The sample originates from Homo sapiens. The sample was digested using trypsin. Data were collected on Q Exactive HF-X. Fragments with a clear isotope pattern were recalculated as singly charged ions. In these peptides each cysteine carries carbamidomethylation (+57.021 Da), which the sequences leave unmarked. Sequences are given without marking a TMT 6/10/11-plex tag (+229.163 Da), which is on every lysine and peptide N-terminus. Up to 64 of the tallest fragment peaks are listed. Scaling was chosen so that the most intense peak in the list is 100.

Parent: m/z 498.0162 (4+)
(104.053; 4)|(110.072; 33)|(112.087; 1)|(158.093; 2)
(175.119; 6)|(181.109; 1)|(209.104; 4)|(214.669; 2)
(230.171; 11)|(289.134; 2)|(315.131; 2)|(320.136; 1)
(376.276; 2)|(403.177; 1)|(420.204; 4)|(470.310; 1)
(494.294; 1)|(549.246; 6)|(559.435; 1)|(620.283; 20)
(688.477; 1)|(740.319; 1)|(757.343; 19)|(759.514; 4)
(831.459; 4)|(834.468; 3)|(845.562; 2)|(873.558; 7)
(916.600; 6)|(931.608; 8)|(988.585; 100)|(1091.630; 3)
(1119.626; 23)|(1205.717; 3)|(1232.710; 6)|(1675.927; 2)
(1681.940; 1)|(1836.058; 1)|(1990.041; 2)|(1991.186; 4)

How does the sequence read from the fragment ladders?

The precursor appears at m/z 498.0162 with charge 4+; its neutral mass is 1988.036 Da.

The y series is read from the C-terminus and starts from water plus a proton (19.018):
y1 175.119: +156.101 = R
y3 420.204: +245.085 = a gap that may be M + N (this step gives no order)
y4 549.246: +129.042 = E
y5 620.283: +71.037 = A
y6 757.343: +137.060 = H
Beyond the last y ion, up to the whole peptide (MH+): 1231.70 = an open gap

From the N-terminus, the b series, with one proton (1.007) as its origin:
b2 688.477: +687.470 = a gap that may be K(+229.16) + T, after taking off the terminal +229.16 (this step gives no order)
b3 759.514: +71.037 = A
b4 873.558: +114.044 = N
b5 988.585: +115.027 = D
b6 1119.626: +131.041 = M
b7 1232.710: +113.084 = L/I

The steps fix <687.470>ANDMLHAE<245.085>R, where a mass stands for residues that they leave open. I and L are not distinguished.

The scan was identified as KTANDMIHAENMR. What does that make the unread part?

The gap of 687.470 is (+229.16)-K(+229.16)T, calculated 687.469.
The gap of 245.085 is NM, calculated 245.083.
Calculated mass 1988.034 Da; observed 1988.036 Da.

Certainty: confident
Peak annotations: 175.119: y1; 420.204: y3; 549.246: y4; 620.283: y5; 757.343: y6; 688.477: b2; 759.514: b3; 873.558: b4; 988.585: b5; 1119.626: b6; 1232.710: b7; 158.093: y1-NH3; 289.134: y2-NH3; 403.177: y3-NH3; 740.319: y6-NH3; 559.435: a1; 845.562: a4; 1091.630: a6; 181.109: internal HA-CO; 209.104: internal HA; 315.131: internal AEN; 104.053: Imm-M; 110.072: Imm-H; 112.087: Imm-R-NH3; 230.171: tag ion